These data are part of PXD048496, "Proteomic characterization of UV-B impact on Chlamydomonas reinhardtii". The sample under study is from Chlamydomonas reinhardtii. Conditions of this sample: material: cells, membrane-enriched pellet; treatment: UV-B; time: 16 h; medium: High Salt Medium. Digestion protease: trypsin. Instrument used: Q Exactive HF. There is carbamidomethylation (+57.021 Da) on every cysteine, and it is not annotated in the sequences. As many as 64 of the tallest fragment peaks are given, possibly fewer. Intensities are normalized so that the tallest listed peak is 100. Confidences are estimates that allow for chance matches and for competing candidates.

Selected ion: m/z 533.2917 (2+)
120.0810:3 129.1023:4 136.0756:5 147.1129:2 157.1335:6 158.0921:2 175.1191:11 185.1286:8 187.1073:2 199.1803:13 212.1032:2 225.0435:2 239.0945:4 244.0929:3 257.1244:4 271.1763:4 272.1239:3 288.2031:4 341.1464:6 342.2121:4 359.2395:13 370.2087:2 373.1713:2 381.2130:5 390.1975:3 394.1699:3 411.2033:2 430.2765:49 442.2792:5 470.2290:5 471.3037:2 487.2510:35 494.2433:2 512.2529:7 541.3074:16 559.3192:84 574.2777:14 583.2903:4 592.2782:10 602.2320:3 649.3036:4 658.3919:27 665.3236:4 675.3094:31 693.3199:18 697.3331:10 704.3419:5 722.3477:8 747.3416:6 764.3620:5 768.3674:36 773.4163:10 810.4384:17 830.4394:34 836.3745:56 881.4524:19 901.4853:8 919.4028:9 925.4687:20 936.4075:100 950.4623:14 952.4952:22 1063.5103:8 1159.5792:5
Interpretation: IAIANAMYAK (confident)
Modified residues: none; Elemental formula: C48H80N12O13S; Calculated monoisotopic mass: 1064.5689 Da; Mass error: -0.0 ppm; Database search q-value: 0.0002; Source protein: Small ribosomal subunit protein uS7c (rps7, P48267); Species: Chlamydomonas reinhardtii; Precursor neutral mass: 1064.569 Da; Order taken from the database: Y8-A9
Interpreted peaks:
- y1+, 147.1129
- y3+, 381.2130
- y4+, 512.2529
- y5+, 583.2903
- y6+, 697.3331
- y7+, 768.3674
- y8+, 881.4524
- y9+, 952.4952
- b2+, 185.1286
- y1-H2O+, 129.1023
- y4-H2O+, 494.2433
- a2+, 157.1335
- imm(Y), 136.0756
Probably mixed in: KGNEYTAGDVEAALR (3+), giving y1+ 175.1191, y2+ 288.2031, y3+ 359.2395, y4+ 430.2765, y5+ 559.3192, y6+ 658.3919, b6+ 693.3199, b7+ 764.3620, y7+ 773.4163, y8+ 830.4394, b9+ 936.4075